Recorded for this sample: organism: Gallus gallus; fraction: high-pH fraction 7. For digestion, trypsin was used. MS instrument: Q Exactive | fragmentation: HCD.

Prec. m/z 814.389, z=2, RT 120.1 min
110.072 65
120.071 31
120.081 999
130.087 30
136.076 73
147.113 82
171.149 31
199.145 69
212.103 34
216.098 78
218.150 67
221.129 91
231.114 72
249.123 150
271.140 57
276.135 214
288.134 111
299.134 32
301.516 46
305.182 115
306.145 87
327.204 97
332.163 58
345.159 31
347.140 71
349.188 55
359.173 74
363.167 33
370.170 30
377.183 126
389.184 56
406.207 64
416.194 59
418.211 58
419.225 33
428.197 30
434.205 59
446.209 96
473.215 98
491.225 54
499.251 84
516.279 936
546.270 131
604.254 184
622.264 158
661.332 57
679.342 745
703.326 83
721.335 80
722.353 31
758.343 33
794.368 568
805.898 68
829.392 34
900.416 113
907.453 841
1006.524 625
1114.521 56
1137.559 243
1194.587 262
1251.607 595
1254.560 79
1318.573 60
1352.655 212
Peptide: AGFTGGMVIDYPNSAK
Match confidence: 99%
Modifications: none | Neutral mass: 1626.763 Da | Order not fixed by the main ion series: A1-F3
Peak labels: {"120.081": "Imm-F", "130.087": "y1-NH3", "136.076": "Imm-Y", "147.113": "y1", "212.103": "internal PN", "216.098": "internal TGG", "218.150": "y2", "221.129": "internal FT-CO", "231.114": "internal FT-H2O", "249.123": "internal FT", "276.135": "b3", "288.134": "internal GFT-H2O", "299.134": "internal PNS", "305.182": "y3", "306.145": "internal GFT", "345.159": "internal GGMV", "347.140": "internal TGGM", "349.188": "a4", "359.173": "b4-H2O", "363.167": "internal GFTG", "370.170": "internal PNSA", "377.183": "b4", "406.207": "a5", "416.194": "b5-H2O", "419.225": "y4", "434.205": "b5", "473.215": "b6-H2O", "491.225": "b6", "499.251": "y5-NH3", "516.279": "y5", "604.254": "b7-H2O", "622.264": "b7", "661.332": "y6-H2O", "679.342": "y6", "703.326": "b8-H2O", "721.335": "b8", "794.368": "y7", "907.453": "y8", "1006.524": "y9", "1137.559": "y10", "1194.587": "y11", "1251.607": "y12", "1352.655": "y13"}